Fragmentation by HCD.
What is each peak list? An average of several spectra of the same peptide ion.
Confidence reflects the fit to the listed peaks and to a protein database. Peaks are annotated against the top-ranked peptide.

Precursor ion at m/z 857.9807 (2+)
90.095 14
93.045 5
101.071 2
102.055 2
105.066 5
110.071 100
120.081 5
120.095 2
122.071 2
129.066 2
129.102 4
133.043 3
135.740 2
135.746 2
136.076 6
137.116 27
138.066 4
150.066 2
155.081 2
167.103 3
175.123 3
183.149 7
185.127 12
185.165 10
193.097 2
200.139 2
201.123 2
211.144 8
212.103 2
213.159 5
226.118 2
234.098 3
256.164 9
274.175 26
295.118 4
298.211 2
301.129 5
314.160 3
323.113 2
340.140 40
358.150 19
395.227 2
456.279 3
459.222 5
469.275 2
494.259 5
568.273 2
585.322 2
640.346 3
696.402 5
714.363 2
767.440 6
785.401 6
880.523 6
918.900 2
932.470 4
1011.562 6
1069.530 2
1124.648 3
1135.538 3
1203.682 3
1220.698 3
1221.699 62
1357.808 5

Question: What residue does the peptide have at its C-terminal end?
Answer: R, that is, arginine.

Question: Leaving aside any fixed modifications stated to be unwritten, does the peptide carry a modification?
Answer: Yes. Modification list: a heavy SILAC label on K4 and a heavy SILAC label on R16.

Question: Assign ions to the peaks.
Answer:
110.071	Imm-H
1221.699	y(12)
340.140	b(3)-H2O
274.175	internal-HK(+8.01)
358.150	b(3)
185.127	y(1)
211.144	internal-PI
183.149	internal-PI-CO
1011.562	y(10)
767.440	y(8)
136.076	Imm-Y
880.523	y(9)
1357.808	y(13)
696.402	y(7)
301.129	internal-YH
494.259	b(4)
1124.648	y(11)
101.071	internal-AG-CO
193.097	a(2)
469.275	y(4)
395.227	y(3)-NH3
298.211	y(2)
129.066	internal-AG

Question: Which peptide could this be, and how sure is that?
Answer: GYHK(+8.01)PIMLAGGIGNIR(+10.01) (confidence 0.99)

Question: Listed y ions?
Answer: y1, y2, y4, y7, y8, y9, y10, y11, y12 and y13.

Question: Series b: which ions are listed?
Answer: b3 and b4.

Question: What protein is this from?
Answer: Phosphoribosylformylglycinamidine synthase (purL, P15254), residues 406 to 421.